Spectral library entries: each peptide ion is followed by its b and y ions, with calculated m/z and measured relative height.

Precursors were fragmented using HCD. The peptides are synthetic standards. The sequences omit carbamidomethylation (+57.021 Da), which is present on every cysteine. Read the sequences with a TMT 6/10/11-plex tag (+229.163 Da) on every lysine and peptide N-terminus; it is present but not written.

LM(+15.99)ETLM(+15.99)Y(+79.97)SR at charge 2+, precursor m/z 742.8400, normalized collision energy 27
175.119;72 (y1)
262.151;20 (y2)
343.254;100 (b1)
490.290;36 (b2)
505.181;20 (y3)
619.332;53 (b3)
720.380;42 (b4)
765.300;19 (y5)
833.464;25 (b5)
866.348;32 (y6)
980.499;17 (b6)
1142.426;14 (y8)
1310.561;15 (b8)

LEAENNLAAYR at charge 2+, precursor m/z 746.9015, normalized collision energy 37
175.119;83 (y1)
338.182;13 (y2)
343.254;53 (b1)
409.219;13 (y3)
472.297;64 (b2)
480.257;13 (y4)
543.334;31 (b3)
593.341;11 (y5)
672.377;39 (b4)
707.383;10 (y6)
786.419;46 (b5)
821.426;41 (y7)
900.462;100 (b6)
950.469;19 (y8)
1013.547;32 (b7)
1021.506;54 (y9)
1084.584;34 (b8)
1150.549;62 (y10)
1155.621;21 (b9)

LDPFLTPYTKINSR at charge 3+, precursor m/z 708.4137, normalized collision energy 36
175.119;8 (y1)
262.151;3 (y2)
343.254;15 (b1)
376.194;3 (y3)
423.772;1 (y5++)
458.281;100 (b2)
474.295;3 (y6++)
489.278;4 (y4)
555.334;19 (b3)
604.353;34 (y8++)
654.877;11 (y9++)
702.402;44 (b4)
711.419;6 (y10++)
784.954;4 (y11++)
815.486;18 (b5)
817.982;3 (b10++)
833.480;76 (y12++)
846.536;3 (y5)
874.524;2 (b11++)
890.993;7 (y13++)
916.534;11 (b6)
931.545;4 (b12++)
947.584;8 (y6)
975.061;6 (b13++)
1110.647;5 (y7)
1207.700;45 (y8)
1308.747;12 (y9)
1421.831;5 (y10)
1568.900;1 (y11)
1665.953;1 (y12)

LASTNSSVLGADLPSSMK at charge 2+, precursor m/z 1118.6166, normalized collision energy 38
343.254;37 (b1)
376.276;44 (y1)
414.291;36 (b2)
501.323;21 (b3)
507.316;18 (y2)
594.348;14 (y3)
602.371;15 (b4)
681.380;4 (y4)
716.414;23 (b5)
778.433;100 (y5)
803.446;17 (b6)
890.478;46 (b7)
891.517;57 (y6)
989.547;30 (b8)
1006.544;9 (y7)
1077.581;7 (y8)
1102.631;19 (b9)
1134.603;22 (y9)
1159.652;8 (b10)
1230.689;4 (b11)
1247.687;16 (y10)
1345.716;31 (b12)
1433.787;6 (y12)
1458.800;7 (b13)

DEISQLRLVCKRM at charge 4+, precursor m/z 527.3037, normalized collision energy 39
150.058;5 (y1)
306.159;2 (y2)
332.212;2 (y3++)
345.197;31 (b1)
412.228;5 (y4++)
435.600;3 (y8+++)
461.762;12 (y5++)
474.240;100 (b2)
478.286;3 (y9+++)
507.297;4 (y10+++)
518.304;26 (y6++)
536.303;15 (b7++)
544.992;19 (y11+++)
587.324;37 (b3)
588.006;22 (y12+++)
592.845;8 (b8++)
596.354;2 (y7++)
601.018;21 (b11+++)
642.380;5 (b9++)
652.896;2 (y8++)
674.356;16 (b4)
722.395;2 (b10++)
760.442;4 (y10++)
802.414;10 (b5)
816.984;3 (y11++)
823.448;3 (y4)
881.505;3 (y12++)

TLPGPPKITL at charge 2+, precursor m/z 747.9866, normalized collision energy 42
233.150;1 (y2)
331.218;100 (b1)
444.302;50 (b2)
449.302;7 (y6++)
526.339;2 (y8++)
541.355;1 (b3)
575.373;14 (b7++)
598.376;15 (b4)
631.915;3 (b8++)
682.439;1 (b9++)
695.429;2 (b5)
703.492;3 (y4)
800.544;14 (y5)
897.597;22 (y6)
954.619;10 (y7)
1051.671;25 (y8)
1164.755;2 (y9)

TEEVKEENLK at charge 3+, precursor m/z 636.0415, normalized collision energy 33
331.218;31 (b1)
376.276;70 (y1)
460.260;27 (b2)
489.360;25 (y2)
523.318;27 (b5++)
587.840;63 (b6++)
589.303;39 (b3)
603.403;100 (y3)
609.877;39 (y6++)
652.361;63 (b7++)
659.411;81 (y7++)
709.382;65 (b8++)
723.932;44 (y8++)
732.445;39 (y4)
765.924;39 (b9++)
788.453;47 (y9++)
861.488;29 (y5)

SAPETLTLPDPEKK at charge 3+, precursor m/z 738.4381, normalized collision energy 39
317.202;11 (b1)
367.270;6 (y2++)
376.276;7 (y1)
388.239;19 (b2)
431.792;1 (y3++)
480.318;100 (y4++)
586.358;10 (y6++)
614.335;10 (b4)
642.900;2 (y7++)
715.382;11 (b5)
733.534;2 (y2)
800.490;2 (y10++)
828.466;5 (b6)
913.537;1 (y12++)
929.514;6 (b7)
959.629;12 (y4)
1042.598;2 (b8)
1074.656;1 (y5)
1171.709;5 (y6)
1254.678;3 (b10)

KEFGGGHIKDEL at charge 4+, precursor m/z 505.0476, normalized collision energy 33
132.102;3 (y1)
294.218;2 (b1++)
358.739;5 (b2++)
391.226;33 (b7+++)
423.760;1 (y5++)
428.920;4 (b8+++)
432.273;2 (b3++)
460.784;2 (b4++)
489.295;8 (b5++)
492.290;4 (y6++)
517.805;100 (b6++)
548.006;10 (b9+++)
577.822;1 (y9++)
586.335;85 (b7++)
629.363;10 (b11+++)
642.877;1 (b8++)
651.356;3 (y10++)
715.878;1 (y11++)
733.429;34 (y4)
846.513;13 (y5)
1034.604;1 (b6)